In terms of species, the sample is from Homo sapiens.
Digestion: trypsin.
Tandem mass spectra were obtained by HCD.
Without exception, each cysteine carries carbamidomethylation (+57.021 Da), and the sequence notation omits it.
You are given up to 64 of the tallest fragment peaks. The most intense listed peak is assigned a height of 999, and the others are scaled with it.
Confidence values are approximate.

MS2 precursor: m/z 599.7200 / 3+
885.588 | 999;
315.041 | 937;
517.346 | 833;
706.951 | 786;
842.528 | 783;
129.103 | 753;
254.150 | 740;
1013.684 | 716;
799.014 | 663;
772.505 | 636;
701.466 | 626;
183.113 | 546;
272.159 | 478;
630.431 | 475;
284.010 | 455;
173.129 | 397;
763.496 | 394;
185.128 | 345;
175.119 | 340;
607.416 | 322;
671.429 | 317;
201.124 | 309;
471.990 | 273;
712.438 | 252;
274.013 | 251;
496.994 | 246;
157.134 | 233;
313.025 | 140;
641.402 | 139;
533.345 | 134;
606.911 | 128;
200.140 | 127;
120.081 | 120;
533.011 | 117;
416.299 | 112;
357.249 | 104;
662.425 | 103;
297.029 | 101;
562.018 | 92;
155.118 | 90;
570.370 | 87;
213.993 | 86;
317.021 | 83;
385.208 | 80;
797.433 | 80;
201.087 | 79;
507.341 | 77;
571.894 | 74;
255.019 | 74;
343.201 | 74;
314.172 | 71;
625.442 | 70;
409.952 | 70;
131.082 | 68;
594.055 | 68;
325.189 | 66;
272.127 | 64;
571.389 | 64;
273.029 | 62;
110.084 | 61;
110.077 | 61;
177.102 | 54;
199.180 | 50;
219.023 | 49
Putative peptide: LSALAEAKKLAAITKLR (confidence 99%)
Modifications: none | Theoretical neutral mass: 1796.1248 Da | Precursor mass error: +7.5 ppm | Share of listed intensity explained: 69% | Protein match: Protein MCM10 homolog (MCM10, Q7L590) | Species: Homo sapiens | Neutral mass: 1796.138 Da | Residues the ladder does not order: K15-L16
Matched peaks:
175.12: y1
416.30: y3
517.35: y4
630.43: y5
701.47: y6
772.51: y7
885.59: y8
1013.68: y9
507.34: y9^2
571.39: y10^2
606.91: y11^2
671.43: y12^2
706.95: y13^2
763.50: y14^2
799.01: y15^2
533.01: y15^3
842.53: y16^2
562.02: y16^3
201.12: b2
272.16: b3
200.14: y3-17^2
662.43: y12-18^2
183.11: b2-18
254.15: b3-18
173.13: a2
157.13: internal AL-28
185.13: internal AL
201.09: internal AE
314.17: internal LAE
343.20: internal SALA
385.21: internal ALAE
533.35: y15^3 M+1
571.89: y10^2 M+1